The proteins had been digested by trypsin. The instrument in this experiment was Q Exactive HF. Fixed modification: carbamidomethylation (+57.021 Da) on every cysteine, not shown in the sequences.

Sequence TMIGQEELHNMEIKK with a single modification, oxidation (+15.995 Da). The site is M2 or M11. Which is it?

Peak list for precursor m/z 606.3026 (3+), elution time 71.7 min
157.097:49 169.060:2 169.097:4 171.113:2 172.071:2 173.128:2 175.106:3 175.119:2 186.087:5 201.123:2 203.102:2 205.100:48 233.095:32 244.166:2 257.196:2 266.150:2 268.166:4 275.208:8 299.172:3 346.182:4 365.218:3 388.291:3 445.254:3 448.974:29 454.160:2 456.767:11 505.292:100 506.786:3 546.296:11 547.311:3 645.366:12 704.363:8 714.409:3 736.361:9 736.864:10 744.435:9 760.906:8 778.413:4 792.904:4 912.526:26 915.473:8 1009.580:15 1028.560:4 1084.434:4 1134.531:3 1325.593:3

The observation of b2 at 233.095, y12++ at 736.361 and y7 at 915.473 is consistent with M11 and inconsistent with M2. Modification site M11, peptide TMIGQEELHNM[Oxidation]EIKK.

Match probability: 0.99
Peak labels: a2 at 205.100, b2 at 233.095, y2-H2O at 257.196, y2 at 275.208, int(IGQ) at 299.172, b3 at 346.182, y3 at 388.291, y12-CH4SO++ at 704.363, y12++ at 736.361, y12++ iso1 at 736.864, y13-CH4SO++ at 760.906, y6 at 778.413, y13++ at 792.904, y7 at 915.473, y8 at 1028.560